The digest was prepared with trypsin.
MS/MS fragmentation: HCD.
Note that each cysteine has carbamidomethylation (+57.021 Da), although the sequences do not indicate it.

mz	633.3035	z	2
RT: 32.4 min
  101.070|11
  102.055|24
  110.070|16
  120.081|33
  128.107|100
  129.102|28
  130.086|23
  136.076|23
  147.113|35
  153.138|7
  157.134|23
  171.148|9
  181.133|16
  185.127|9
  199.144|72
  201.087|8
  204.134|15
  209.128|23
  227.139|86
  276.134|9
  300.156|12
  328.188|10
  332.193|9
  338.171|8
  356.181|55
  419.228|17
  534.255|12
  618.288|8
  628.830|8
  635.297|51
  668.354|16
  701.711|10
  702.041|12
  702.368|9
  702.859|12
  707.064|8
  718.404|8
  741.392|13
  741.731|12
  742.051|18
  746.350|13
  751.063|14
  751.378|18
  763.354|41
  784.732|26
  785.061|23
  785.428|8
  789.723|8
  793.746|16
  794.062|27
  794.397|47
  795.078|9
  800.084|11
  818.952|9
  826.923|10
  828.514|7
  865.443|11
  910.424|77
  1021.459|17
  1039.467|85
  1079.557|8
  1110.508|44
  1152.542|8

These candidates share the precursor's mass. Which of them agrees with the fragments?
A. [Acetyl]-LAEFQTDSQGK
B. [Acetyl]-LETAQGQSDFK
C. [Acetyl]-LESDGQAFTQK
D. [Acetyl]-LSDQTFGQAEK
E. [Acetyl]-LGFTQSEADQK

Answer A: [Acetyl]-LAEFQTDSQGK. The number of matched b and y ions is 12 for A, 2 for B, 2 for C, 2 for D and 2 for E.

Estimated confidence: confident, 99%
Marked peaks: imm Q at 101.070 | imm E at 102.055 | imm F at 120.081 | a1 at 128.107 | y1-18 at 129.102 | y1-17 at 130.086 | y1 at 147.113 | a2 at 199.144 | int. AE at 201.087 | y2 at 204.134 | b2-18 at 209.128 | b2 at 227.139 | int. FQ at 276.134 | a3 at 328.188 | y3 at 332.193 | b3-18 at 338.171 | b3 at 356.181 | y4 at 419.228 | y5 at 534.255 | y6 at 635.297 | y7 at 763.354 | y8 at 910.424 | y9-18 at 1021.459 | y9 at 1039.467 | y10 at 1110.508